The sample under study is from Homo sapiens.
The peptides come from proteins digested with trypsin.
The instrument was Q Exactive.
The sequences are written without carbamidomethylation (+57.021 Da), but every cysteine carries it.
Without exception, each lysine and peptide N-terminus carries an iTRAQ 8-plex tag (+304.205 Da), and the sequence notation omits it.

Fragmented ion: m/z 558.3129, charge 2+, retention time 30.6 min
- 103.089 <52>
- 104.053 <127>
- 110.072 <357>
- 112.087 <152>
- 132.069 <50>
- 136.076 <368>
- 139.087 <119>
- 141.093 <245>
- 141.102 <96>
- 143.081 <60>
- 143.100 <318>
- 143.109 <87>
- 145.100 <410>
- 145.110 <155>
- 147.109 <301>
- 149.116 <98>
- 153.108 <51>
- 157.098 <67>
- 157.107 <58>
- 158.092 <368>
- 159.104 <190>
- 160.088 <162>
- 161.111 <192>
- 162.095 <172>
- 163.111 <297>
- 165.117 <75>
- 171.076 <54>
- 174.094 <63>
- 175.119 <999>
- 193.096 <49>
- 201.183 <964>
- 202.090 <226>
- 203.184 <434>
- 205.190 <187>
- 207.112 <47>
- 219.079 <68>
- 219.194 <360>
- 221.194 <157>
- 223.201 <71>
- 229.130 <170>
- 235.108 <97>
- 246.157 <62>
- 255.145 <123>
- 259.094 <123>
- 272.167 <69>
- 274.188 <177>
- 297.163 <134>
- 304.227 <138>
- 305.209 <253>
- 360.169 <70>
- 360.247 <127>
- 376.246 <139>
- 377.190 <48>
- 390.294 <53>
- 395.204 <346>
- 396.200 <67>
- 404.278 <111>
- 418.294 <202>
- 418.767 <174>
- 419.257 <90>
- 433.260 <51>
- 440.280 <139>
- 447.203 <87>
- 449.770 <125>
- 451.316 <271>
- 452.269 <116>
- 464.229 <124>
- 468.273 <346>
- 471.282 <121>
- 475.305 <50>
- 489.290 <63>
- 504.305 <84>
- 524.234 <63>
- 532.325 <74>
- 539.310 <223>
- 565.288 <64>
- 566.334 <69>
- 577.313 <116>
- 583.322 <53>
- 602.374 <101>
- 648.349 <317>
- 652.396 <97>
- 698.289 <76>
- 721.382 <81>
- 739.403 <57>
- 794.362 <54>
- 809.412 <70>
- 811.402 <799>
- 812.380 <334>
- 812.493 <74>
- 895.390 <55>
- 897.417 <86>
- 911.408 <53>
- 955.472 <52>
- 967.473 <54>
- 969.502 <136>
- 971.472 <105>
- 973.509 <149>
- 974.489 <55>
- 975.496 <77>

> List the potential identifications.
YAISMAR - very high

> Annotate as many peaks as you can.
175.12  y1
136.08  immonium Y
158.09  y1-NH3
468.27  b1
648.35  y6
539.31  b2
229.13  y2-NH3
112.09  immonium R-NH3
440.28  a1
104.05  immonium M
464.23  y4
577.31  y5
652.40  b3
447.20  y4-NH3
360.17  y3-NH3
246.16  y2
157.11  y1-H2O

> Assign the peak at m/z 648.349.
The peak at m/z 648.349 is the ion y6, which here means the last 6 residues (AISMAR), charge 1+.